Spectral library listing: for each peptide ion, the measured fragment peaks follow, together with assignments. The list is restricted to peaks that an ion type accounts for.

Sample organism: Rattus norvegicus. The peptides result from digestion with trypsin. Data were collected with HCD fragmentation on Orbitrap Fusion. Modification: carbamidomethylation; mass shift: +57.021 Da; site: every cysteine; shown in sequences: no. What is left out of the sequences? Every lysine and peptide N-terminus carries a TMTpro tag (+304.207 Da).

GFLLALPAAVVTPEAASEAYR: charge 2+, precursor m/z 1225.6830
175.119   85 = y1
240.134   63 = internal PAA
298.140   32 = internal PEA
305.214   68 = tag ion
339.203   58 = internal PAAV
362.236   200 = b1
369.177   29 = internal PEAA
409.219   124 = y3
481.309   163 = a2
509.304   497 = b2
538.262   33 = y4
539.318   30 = internal PAAVVT
594.393   171 = a3
622.388   680 = b3
625.294   30 = y5
707.477   100 = a4
735.472   768 = b4
767.368   167 = y7
778.514   65 = a5
806.509   1000 = b5
891.598   85 = a6
919.593   433 = b6
993.463   162 = y9
1094.510   87 = y10
1193.579   93 = y11
1292.647   67 = y12
1363.683   74 = y13
1434.722   55 = y14
1531.773   718 = y15
1644.859   121 = y16
1715.896   105 = y17
1828.979   60 = y18
Match probability: 0.99

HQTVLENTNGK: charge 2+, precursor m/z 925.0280
305.214   387 = tag ion
414.278   523 = a1
442.273   1000 = b1
451.320   322 = y1
508.341   428 = y2
542.336   136 = a2
570.332   501 = b2
622.384   285 = y3
653.369   113 = b3-18
671.379   586 = b3
723.431   223 = y4
742.453   252 = a4
752.437   218 = b4-18
770.448   580 = b4
837.474   368 = y5
883.532   353 = b5
916.512   203 = p-17(2+)
966.516   285 = y6
1012.574   288 = b6
1079.600   369 = y7
1126.617   143 = b7
1279.717   174 = y9
1390.746   111 = y10-17
1407.778   121 = y10
Match probability: 0.99

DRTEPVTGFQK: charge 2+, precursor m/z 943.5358
305.215   570 = tag ion
420.241   213 = b1
451.320   812 = y1
576.343   221 = b2
579.380   292 = y2
677.391   274 = b3
733.918   714 = y10(2+)
778.438   466 = a4
783.468   307 = y4
789.407   393 = b4-17
806.433   784 = b4
884.515   250 = y5
934.528   222 = p-18(2+)
935.023   1000 = p-17(2+)
1080.637   406 = y7
1279.697   245 = a9
1307.694   209 = b9
1407.755   219 = a10
1435.749   359 = b10
Match probability: 0.99